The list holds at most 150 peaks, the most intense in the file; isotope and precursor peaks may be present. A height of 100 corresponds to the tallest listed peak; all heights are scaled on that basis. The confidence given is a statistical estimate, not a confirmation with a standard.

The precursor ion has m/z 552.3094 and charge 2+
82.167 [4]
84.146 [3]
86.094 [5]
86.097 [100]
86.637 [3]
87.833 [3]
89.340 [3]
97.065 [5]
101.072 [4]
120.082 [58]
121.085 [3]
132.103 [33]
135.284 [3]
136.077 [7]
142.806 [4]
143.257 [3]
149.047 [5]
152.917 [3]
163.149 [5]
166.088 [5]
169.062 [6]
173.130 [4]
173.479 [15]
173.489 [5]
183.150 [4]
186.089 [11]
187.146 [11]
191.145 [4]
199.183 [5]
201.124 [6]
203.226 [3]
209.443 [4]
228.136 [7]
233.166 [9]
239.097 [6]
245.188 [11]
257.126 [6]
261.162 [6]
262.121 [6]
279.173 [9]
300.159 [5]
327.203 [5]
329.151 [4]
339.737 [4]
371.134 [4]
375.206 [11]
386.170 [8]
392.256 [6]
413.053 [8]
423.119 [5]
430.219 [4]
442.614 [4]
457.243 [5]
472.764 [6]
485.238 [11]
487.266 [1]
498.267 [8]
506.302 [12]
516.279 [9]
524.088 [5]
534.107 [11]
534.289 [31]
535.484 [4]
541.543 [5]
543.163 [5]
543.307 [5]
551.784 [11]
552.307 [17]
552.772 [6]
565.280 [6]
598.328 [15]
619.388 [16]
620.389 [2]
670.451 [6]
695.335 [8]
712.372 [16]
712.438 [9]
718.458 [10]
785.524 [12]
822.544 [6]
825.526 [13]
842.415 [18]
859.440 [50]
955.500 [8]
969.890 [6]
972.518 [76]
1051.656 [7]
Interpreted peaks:
132.10  y1
245.19  y2
392.26  y3
506.30  y4
619.39  y5
718.46  y6
186.09  b2
257.13  b3
386.17  b4
485.24  b5
598.33  b6
712.37  b7
859.44  b8
972.52  b9
169.06  b2-17
695.34  b7-17
842.42  b8-17
955.50  b9-17
457.24  a5
543.31  precursor-18(2+)
228.14  int(LN)
233.17  int(FL-28)
261.16  int(FL)
262.12  int(NF)
300.16  int(AEV)
327.20  int(VLN)
329.15  int(QAE)
375.21  int(LNF)
86.10  immonium L/I
101.07  immonium Q
120.08  immonium F
121.09  immonium F+i
620.39  y5+i
First choice: GQAEVLNFLL
ID confidence: 99%
Precursor mass error: +1.8 ppm | Intensity explained: 61% | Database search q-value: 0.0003 | Order not shown by the fragments: G1-Q2

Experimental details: Sample origin: Homo sapiens. Sample details: run type: fraction series; strain: SK-N-MC expressing HLA-A*02:01; material: cells; health: Ewing sarcoma; treatment: untreated; extract: HLA class I peptides (bb7.2 immunoprecipitation); fraction: 5. Was there a digestion step? No, the peptides were measured without protease treatment. MS/MS acquired on Orbitrap Fusion.